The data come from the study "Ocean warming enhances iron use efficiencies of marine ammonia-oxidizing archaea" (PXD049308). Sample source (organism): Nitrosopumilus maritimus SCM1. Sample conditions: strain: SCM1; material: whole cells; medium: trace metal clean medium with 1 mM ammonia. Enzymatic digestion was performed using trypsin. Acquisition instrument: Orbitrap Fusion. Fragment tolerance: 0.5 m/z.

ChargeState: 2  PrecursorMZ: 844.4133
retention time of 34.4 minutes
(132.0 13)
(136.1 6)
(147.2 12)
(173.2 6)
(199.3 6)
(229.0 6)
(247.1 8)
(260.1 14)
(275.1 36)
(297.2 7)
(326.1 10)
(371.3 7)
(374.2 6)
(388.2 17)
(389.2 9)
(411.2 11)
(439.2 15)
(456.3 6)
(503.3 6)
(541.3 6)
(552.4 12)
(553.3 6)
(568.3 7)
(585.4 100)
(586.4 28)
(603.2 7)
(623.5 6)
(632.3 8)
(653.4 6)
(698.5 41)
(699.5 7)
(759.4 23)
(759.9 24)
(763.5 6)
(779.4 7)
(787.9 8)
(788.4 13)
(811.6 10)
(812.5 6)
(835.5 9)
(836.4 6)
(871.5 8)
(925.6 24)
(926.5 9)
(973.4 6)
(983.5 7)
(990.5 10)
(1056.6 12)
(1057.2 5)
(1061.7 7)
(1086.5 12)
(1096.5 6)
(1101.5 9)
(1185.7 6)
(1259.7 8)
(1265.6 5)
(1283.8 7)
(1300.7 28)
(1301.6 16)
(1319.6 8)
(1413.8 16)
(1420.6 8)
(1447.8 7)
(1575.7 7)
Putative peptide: NC[Carbamidomethyl]LDEMNILPNNIK, 99%
PTMs: carbamidomethylation on C2
Precursor error: +3.0 ppm
Cleavages seen: 12 of 13
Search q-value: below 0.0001
Organism: Nitrosopumilus maritimus
Neutral mass: 1686.812 Da
Peak labels: y1 = 147.2 | a2 = 247.1 | y2 = 260.1 | b2 = 275.1 | b3-NH3 = 371.3 | y3 = 374.2 | b3 = 388.2 | b4 = 503.3 | y5-NH3 = 568.3 | y5 = 585.4 | y5 iso1 = 586.4 | b5 = 632.3 | y6 = 698.5 | y6 iso1 = 699.5 | b6 = 763.5 | y13(2+) = 787.9 | y7 = 811.6 | y7 iso1 = 812.5 | parent-H2O(2+) = 835.5 | y8 = 925.6 | y8 iso1 = 926.5 | b8-NH3 = 973.4 | b8 = 990.5 | y9 = 1056.6 | b9-NH3 = 1086.5 | y10 = 1185.7 | y11-NH3 = 1283.8 | y11 = 1300.7 | y11 iso1 = 1301.6 | y12 = 1413.8